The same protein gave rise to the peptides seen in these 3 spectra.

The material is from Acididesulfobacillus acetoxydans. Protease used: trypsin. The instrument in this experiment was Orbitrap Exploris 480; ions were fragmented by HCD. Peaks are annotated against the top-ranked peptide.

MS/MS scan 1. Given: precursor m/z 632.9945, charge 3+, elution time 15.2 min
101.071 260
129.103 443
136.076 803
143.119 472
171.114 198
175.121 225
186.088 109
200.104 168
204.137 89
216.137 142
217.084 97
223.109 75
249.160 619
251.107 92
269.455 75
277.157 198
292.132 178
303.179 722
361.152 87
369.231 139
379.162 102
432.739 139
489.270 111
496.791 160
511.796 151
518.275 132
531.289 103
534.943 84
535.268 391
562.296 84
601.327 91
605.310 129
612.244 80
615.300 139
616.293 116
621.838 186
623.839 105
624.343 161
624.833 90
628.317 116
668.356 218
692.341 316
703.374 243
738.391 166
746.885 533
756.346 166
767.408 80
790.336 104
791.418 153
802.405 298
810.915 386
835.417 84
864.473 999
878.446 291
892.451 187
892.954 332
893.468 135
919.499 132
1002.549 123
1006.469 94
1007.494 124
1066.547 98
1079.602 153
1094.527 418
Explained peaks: y1 +R (175.121) | y2 +Q (303.179) | y4 +LD (531.289) | y5 +H (668.356) | y6 +V (767.408) | y7 +P (864.473) | y7++ (432.739) | y8++ +K (496.791) | y9 +S (1079.602) | y10++ +Y (621.838) | y11++ +Y (703.374) | y12++ +S (746.885) | y13++ +Q (810.915) | y14++ +Y (892.451) | b2 +IY (277.157) | y13-NH3++ (802.405) | a2 (249.160) | SK internal (216.137) | YQ internal (292.132) | YQS-H2O internal (361.152) | YQS internal (379.162) | immonium Q (101.071) | immonium Y (136.076) | y14++ 13C (892.954)
Best candidate: IYQSYYSKPVHLDQR, probability 0.99
Likely also present: AVSESVSSWQGK [z=2] - b2 (171.114) | y2 (204.137) | y4 (518.275) | y5 (605.310) | y6 (692.341) | y8 (878.446)

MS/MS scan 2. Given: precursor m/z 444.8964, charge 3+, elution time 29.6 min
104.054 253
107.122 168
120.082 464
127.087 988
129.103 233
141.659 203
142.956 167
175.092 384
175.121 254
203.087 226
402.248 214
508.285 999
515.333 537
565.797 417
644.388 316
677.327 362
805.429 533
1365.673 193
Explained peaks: y1 +R (175.121) | y5 (677.327) | y6 +K (805.429) | y8++ +PL (508.285) | y9++ +D (565.797) | b2 +AM (203.087) | a2 (175.092) | immonium M (104.054)
Best candidate: AMDPLKELMER, probability 0.99

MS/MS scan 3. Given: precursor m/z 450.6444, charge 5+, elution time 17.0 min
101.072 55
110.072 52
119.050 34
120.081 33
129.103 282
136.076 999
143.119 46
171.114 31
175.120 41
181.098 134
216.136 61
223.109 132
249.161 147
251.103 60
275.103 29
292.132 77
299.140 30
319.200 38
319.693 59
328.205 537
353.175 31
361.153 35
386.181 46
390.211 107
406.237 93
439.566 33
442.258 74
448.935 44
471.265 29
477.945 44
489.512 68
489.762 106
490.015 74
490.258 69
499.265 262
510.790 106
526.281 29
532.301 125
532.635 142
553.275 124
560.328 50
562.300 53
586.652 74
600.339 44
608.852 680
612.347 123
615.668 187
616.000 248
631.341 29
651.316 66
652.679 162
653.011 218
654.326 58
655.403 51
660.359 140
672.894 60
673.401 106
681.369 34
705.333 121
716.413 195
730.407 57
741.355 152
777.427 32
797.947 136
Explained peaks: y1 +R (175.120) | y5 (655.403) | y5++ (328.205) | y7++ +LD (442.258) | y8++ +H (510.790) | y9++ +V (560.328) | y10++ +P (608.852) | y10+++ (406.237) | y11++ +K (672.894) | y11+++ (448.935) | y12++ +S (716.413) | y12+++ (477.945) | y13++ +Y (797.947) | y13+++ (532.301) | y14+++ +Y (586.652) | y15+++ +S (615.668) | y5-NH3++ (319.693) | y10-NH3++ (600.339) | a2 (249.161) | SK internal (216.136) | SY-CO internal (223.109) | SY internal (251.103) | YQ internal (292.132) | PVHLD internal (562.300) | immonium Q (101.072) | immonium H (110.072) | immonium Y (136.076) | y13+++ 13C (532.635) | y15+++ 13C (616.000)
Best candidate: IYQSYYSKPVHLDQRVPR, probability 0.99
Likely also present: NRDLISTYTNR [z=3] - b3 (386.181) | y3 (390.211) | b4 (499.265) | y4 (553.275) | b5 (612.347) | y5 (654.326) | y6 (741.355)

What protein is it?
Peptidase M29 aminopeptidase II (DEACI_1959, A0A8S0W925).

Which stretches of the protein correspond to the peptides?
IYQSYYSKPVHLDQR (113-127), IYQSYYSKPVHLDQRVPR (113-130), AMDPLKELMER (172-182).

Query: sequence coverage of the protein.
They cover 8% of the protein, 29 of its 372 residues.